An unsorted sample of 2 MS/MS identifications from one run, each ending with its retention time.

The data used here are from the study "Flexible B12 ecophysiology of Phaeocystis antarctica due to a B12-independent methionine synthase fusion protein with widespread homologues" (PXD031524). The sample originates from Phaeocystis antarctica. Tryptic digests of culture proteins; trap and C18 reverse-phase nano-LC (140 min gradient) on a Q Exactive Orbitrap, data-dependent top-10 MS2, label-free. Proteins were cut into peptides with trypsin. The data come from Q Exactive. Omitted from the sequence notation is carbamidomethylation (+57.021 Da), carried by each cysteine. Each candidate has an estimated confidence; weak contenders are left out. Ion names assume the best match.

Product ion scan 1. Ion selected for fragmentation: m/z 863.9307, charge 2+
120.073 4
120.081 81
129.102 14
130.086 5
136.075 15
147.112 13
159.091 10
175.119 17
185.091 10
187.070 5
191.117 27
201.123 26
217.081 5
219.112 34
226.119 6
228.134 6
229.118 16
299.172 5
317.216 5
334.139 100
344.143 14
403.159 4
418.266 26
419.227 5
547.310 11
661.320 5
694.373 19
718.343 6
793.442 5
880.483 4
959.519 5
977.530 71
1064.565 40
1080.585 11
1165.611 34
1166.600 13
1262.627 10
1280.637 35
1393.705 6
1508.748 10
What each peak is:
- 120.081: immonium F
- 129.102: y1-H2O+
- 130.086: y1-NH3+
- 147.112: y1+
- 185.091: internal-SP
- 187.070: internal-AD
- 191.117: a2+
- 201.123: internal-DL-CO
- 217.081: internal-DT
- 219.112: b2+
- 229.118: internal-DL
- 317.216: y3+
- 334.139: b3+
- 344.143: internal-DLD
- 418.266: y4+
- 547.310: y5+
- 661.320: internal-PSVFET
- 694.373: y6+
- 793.442: y7+
- 880.483: y8+
- 959.519: y9-H2O+
- 977.530: y9+
- 1064.565: y10+
- 1165.611: y11+
- 1262.627: y12-H2O+
- 1280.637: y12+
- 1393.705: y13+
- 1508.748: y14+
Assignment: FADLDTSPSVFETGIK
Probability: 0.99
tR = 79.8 min

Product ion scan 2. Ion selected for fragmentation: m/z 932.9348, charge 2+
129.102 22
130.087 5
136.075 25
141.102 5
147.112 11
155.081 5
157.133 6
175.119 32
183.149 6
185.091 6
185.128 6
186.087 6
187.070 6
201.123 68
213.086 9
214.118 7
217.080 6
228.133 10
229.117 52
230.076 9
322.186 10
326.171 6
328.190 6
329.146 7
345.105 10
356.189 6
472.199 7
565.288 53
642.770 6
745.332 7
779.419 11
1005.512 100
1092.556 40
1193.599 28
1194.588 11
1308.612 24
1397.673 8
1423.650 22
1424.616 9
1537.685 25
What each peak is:
- 175.119: y1+
- 185.091: internal-SP
- 201.123: a2+
- 214.118: internal-VN
- 217.080: internal-DT
- 229.117: b2+
- 230.076: internal-ND
- 322.186: y2+
- 328.190: b3+
- 329.146: internal-VND
- 345.105: internal-NDD
- 565.288: y4+
- 779.419: y6+
- 1005.512: y8+
- 1092.556: y9+
- 1193.599: y10+
- 1308.612: y11+
- 1423.650: y12+
- 1537.685: y13+
Assignment: DIVNDDTSPETIGWFR
Probability: 0.99
tR = 85.6 min